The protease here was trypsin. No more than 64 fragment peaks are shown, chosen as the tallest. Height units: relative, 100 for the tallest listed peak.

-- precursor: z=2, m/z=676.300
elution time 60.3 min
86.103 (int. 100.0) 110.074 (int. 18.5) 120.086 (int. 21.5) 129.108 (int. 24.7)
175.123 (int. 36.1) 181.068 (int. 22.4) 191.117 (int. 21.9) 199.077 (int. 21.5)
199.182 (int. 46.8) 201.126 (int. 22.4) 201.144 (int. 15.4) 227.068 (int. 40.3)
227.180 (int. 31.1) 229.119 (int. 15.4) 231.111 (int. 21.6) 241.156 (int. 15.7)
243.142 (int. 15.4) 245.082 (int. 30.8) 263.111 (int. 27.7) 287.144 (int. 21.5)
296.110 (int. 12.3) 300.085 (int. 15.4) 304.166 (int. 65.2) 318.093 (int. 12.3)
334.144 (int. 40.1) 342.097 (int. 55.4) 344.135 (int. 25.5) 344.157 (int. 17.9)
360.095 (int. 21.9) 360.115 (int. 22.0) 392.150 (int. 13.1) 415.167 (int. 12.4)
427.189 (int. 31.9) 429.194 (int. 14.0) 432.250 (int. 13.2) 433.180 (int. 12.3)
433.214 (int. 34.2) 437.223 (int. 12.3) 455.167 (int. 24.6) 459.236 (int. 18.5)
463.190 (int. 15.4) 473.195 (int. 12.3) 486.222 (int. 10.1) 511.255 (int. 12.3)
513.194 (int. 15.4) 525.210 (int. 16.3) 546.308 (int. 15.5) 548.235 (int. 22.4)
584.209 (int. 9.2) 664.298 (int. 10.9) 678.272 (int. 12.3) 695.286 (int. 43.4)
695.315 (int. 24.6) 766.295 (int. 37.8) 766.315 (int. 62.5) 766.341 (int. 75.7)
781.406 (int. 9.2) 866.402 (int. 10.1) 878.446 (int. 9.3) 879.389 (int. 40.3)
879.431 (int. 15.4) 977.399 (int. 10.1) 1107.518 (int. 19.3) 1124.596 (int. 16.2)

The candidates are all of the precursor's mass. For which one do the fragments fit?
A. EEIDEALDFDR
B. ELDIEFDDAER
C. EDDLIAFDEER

C fits best. Ion types: b and y; matched: 3 for A, 4 for B and 11 for C.

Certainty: 0.99
Peaks accounted for: 175.123 is y1; 227.068 is b2-H2O; 245.082 is b2; 287.144 is y2-NH3; 304.166 is y2; 334.144 is int. AFD; 342.097 is b3-H2O; 360.095 is b3; 392.150 is int. FDE; 433.214 is y3; 455.167 is b4-H2O; 463.190 is int. AFDE; 473.195 is b4; 548.235 is y4; 678.272 is y5-NH3; 695.286 is y5; 766.341 is y6; 879.431 is y7; 1107.518 is y9